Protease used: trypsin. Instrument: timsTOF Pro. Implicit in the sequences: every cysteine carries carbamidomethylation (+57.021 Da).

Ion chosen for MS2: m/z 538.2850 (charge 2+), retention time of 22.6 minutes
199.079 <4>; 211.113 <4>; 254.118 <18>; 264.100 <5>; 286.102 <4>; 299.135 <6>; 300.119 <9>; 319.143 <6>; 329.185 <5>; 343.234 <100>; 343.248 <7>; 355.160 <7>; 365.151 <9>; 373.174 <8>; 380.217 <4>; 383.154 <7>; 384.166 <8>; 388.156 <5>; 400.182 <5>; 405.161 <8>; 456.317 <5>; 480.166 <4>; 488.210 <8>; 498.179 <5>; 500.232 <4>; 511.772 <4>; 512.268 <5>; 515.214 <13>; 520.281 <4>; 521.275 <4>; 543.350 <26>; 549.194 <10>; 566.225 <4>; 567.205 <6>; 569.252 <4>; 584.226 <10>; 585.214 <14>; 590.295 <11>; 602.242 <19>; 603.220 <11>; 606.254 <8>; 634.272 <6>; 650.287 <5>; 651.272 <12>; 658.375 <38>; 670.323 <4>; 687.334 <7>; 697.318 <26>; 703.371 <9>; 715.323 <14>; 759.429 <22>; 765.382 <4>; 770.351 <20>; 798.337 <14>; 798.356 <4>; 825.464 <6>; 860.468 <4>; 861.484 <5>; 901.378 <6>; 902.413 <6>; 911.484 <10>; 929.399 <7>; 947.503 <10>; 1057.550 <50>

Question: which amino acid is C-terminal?
The residue is lysine (K).

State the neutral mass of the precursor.
1074.555 Da. Working: subtract the proton mass 1.00728 from the m/z, then multiply by 2.

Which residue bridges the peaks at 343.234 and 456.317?
The residue matching the gap of 113.083 is leucine or isoleucine (L/I), residue mass 113.084.

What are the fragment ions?
343.234 -> y3, 456.317 -> y4, 543.350 -> y5, 658.375 -> y6, 759.429 -> y7, 380.217 -> y7^2, 860.468 -> y8, 947.503 -> y9, 299.135 -> b3-H2O, 300.119 -> b3-NH3, 400.182 -> b4-H2O, 515.214 -> b5-H2O, 602.242 -> b6-H2O, 603.220 -> b6-NH3, 715.323 -> b7-H2O, 405.161 -> internal STTD

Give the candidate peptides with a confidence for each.
QSTTDSIPVK (0.99)

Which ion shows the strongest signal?
The ion y3 accounts for m/z 343.234: the last 3 residues (PVK), charge 1+.